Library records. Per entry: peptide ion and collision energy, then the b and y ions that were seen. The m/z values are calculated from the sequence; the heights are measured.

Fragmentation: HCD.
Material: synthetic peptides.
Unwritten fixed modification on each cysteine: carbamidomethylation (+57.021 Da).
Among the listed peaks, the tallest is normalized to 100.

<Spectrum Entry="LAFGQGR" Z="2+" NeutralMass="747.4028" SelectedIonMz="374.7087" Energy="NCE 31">
<x>175.119 185.128 232.140 282.648 360.199 417.220 564.289 635.326</x>
<I>16.5 23.5 4.4 5.4 7.9 49.3 100.0 47.1</I>
<annotation>"y1" "b2" "y2" "y5++" "y3" "y4" "y5" "y6"</annotation>
</Spectrum>

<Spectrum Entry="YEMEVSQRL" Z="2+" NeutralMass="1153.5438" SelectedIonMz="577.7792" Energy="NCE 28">
<x>132.102 288.203 293.113 301.685 416.262 424.154 431.726 503.294 512.232 553.196 602.362 652.265 731.405 862.445 991.488</x>
<I>0.8 2.9 62.7 0.6 5.0 6.9 5.2 42.1 1.5 7.0 43.2 1.6 40.7 100.0 16.2</I>
<annotation>"y1" "y2" "b2" "y5++" "y3" "b3" "y7++" "y4" "b8++" "b4" "y5" "b5" "y6" "y7" "y8"</annotation>
</Spectrum>

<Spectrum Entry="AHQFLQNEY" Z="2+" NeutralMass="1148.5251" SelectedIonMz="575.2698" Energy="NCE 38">
<x>182.081 209.103 299.161 337.162 363.190 425.167 484.230 484.733 597.314 725.373 839.416 968.458</x>
<I>42.9 80.8 2.3 100.0 1.0 1.3 79.5 1.0 40.0 20.5 8.1 1.4</I>
<annotation>"y1" "b2" "b5++" "b3" "b6++" "y3" "b4" "b8++" "b5" "b6" "b7" "b8"</annotation>
</Spectrum>